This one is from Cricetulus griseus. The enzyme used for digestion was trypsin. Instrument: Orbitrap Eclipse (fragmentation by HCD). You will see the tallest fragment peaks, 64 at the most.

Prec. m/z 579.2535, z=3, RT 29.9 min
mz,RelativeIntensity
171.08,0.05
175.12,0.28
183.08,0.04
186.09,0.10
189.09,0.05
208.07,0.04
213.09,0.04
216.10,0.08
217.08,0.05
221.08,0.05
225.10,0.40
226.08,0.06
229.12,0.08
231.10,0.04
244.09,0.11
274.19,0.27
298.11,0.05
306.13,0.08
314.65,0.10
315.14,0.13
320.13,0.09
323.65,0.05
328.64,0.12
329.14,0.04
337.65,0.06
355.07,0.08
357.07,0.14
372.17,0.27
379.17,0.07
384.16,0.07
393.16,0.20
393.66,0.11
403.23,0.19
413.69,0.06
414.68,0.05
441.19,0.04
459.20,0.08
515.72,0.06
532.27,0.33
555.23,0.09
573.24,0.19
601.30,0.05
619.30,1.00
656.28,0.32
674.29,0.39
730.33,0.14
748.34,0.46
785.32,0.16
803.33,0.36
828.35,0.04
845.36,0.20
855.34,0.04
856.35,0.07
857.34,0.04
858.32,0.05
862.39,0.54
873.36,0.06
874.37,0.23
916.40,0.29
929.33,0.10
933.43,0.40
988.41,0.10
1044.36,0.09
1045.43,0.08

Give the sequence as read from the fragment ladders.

The precursor ion (m/z 579.2535, charge 3+) has a neutral mass of 1734.739 Da.

y series from the C-terminal end, starting value H2O + H+ (19.018):
y1 175.12: +156.10 = R
y2 274.19: +99.07 = V
y3 403.23: +129.04 = E
y4 532.27: +129.04 = E
y5 619.30: +87.03 = S
y6 748.34: +129.04 = E
y7 862.39: +114.05 = N
y8 933.43: +71.04 = A
Remainder from the last y ion to MH+: 802.32 = unidentified residues

b fragments, read from the N-terminus, starting with one proton (1.007):
b2 225.10: +224.09 = a gap that fits H + S (order open)
b3 372.17: +147.07 = F
b4 459.20: +87.03 = S
b5 573.24: +114.04 = N
b6 674.29: +101.05 = T
b7 803.33: +129.04 = E
b8 874.37: +71.04 = A
b9 988.41: +114.04 = N

Partial sequence: [gap 224.09]FSNTEANESEEVR.

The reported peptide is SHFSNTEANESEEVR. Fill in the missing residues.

224.09 = SH (calculated 224.091)
Its calculated mass is 1734.745 Da, and the precursor gives 1734.739.

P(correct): 99%
Fragment matches: 175.12 = y1+, 186.09 = internal AN, 189.09 = internal ES-CO, 213.09 = internal TE-H2O, 216.10 = internal NT, 217.08 = internal ES, 225.10 = b2+, 226.08 = internal NE-H2O, 229.12 = internal EV, 231.10 = internal TE, 244.09 = internal NE, 274.19 = y2+, 328.64 = b6-H2O++, 337.65 = b6++, 372.17 = b3+, 393.16 = b7-H2O++, 403.23 = y3+, 441.19 = b4-H2O+, 459.20 = b4+, 532.27 = y4+, 555.23 = b5-H2O+, 573.24 = b5+, 601.30 = y5-H2O+, 619.30 = y5+, 656.28 = b6-H2O+, 674.29 = b6+, 730.33 = y6-H2O+, 748.34 = y6+, 785.32 = b7-H2O+, 803.33 = b7+, 845.36 = y7-NH3+, 856.35 = b8-H2O+, 857.34 = b8-NH3+, 862.39 = y7+, 874.37 = b8+, 916.40 = y8-NH3+, 933.43 = y8+, 988.41 = b9+, 1045.43 = y9-NH3+